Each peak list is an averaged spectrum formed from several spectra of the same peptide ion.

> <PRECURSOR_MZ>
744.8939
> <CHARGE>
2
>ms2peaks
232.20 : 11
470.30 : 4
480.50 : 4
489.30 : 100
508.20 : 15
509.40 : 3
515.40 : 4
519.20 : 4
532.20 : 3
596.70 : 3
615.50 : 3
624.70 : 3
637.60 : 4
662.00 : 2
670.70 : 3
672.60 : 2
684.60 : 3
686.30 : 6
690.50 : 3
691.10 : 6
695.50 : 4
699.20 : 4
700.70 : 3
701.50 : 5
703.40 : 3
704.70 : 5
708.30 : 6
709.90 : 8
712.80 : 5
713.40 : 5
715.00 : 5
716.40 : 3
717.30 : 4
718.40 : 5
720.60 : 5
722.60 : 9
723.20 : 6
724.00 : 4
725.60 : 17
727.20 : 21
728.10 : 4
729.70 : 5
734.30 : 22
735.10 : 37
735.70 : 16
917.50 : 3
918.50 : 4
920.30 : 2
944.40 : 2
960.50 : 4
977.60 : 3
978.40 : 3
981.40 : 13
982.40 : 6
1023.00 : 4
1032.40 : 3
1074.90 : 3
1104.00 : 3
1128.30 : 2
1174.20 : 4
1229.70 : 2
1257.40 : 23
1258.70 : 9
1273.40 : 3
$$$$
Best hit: VVVVDSRPEFEGR
Estimated confidence: high
Modifications: none
Theoretical neutral mass: 1487.7732 Da
Backbone bonds with an ion: 4 of 12
Organism: Schizosaccharomyces pombe
Order not fixed by the main ion series: V1-D5, S6-R7, P8-E9, F10-E11, G12-R13
What each peak is:
232.20	y2
489.30	y8(2+)
508.20	y4
509.40	y4+i
716.40	y6-H2O
717.30	y6-NH3
734.30	y6
735.70	p-H2O(2+)
960.50	y8-NH3
981.40	b9
982.40	b9+i
1257.40	b11

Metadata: The origin of the sample is Schizosaccharomyces pombe. The fragmentation method was CID. MS2 resolution: low (0.5 m/z tolerance).